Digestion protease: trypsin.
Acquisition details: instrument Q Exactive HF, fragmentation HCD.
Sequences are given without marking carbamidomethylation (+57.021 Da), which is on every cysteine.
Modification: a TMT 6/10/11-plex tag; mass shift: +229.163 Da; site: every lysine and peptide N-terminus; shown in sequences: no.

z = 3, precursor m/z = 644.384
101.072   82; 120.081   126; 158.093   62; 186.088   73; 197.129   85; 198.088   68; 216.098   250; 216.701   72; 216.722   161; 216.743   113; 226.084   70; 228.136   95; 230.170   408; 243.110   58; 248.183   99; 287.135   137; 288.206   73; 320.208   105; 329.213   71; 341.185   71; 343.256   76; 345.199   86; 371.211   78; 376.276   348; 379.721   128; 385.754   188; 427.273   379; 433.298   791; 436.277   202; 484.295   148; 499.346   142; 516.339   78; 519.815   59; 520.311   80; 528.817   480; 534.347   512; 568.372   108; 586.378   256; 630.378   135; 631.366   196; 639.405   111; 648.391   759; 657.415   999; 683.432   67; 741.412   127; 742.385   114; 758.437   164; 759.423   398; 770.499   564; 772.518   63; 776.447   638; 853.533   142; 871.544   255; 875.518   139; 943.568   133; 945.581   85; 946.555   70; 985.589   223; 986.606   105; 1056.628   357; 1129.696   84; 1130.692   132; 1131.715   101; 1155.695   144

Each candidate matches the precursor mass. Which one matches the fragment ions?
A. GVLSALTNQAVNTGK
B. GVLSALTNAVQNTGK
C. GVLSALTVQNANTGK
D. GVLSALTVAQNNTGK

GVLSALTNAVQNTGK (B).

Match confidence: secure
Explained peaks: 101.072 = Imm-Q, 158.093 = internal-NA-CO, 186.088 = internal-NA, 198.088 = internal-TN-H2O, 216.098 = internal-TN, 228.136 = internal-VQ, 230.170 = tag ion, 243.110 = internal-QN, 287.135 = internal-TNA, 376.276 = y(1), 379.721 = y(5)-H2O 2+, 433.298 = y(2), 499.346 = b(3), 516.339 = y(3)-H2O, 534.347 = y(3), 568.372 = b(4)-H2O, 586.378 = b(4), 630.378 = y(4)-H2O, 631.366 = y(4)-NH3, 639.405 = b(5)-H2O, 648.391 = y(4), 657.415 = b(5), 758.437 = y(5)-H2O, 759.423 = y(5)-NH3, 770.499 = b(6), 776.447 = y(5), 853.533 = b(7)-H2O, 871.544 = b(7), 875.518 = y(6), 946.555 = y(7), 985.589 = b(8), 1056.628 = b(9), 1155.695 = b(10)